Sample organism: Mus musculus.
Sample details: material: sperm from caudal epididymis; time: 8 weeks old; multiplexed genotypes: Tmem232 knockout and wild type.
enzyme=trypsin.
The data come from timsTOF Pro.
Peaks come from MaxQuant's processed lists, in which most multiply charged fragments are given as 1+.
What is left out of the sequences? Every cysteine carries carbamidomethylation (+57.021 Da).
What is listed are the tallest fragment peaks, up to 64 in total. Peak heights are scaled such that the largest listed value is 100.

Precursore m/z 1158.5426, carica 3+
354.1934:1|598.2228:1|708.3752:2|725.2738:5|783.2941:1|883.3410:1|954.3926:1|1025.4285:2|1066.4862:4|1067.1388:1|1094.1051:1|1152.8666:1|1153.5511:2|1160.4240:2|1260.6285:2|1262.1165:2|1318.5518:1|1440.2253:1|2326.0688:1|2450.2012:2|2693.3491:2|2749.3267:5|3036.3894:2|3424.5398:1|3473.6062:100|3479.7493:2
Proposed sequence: IYCCGAGTAADTDM[Oxidation]TTQLISSNLELHSLTTGR, probability 60%; none of these, probability 40%
Observed mass: 3472.606 Da
Assignments:
- precursor+, 3473.61
- y26+, 2749.33
- b6+, 725.27
- y30+++, 1066.49
- b10+, 1025.43
- y23++, 1260.63
- b9+, 954.39
- precursor-NH3+++, 1152.87
- b8+, 883.34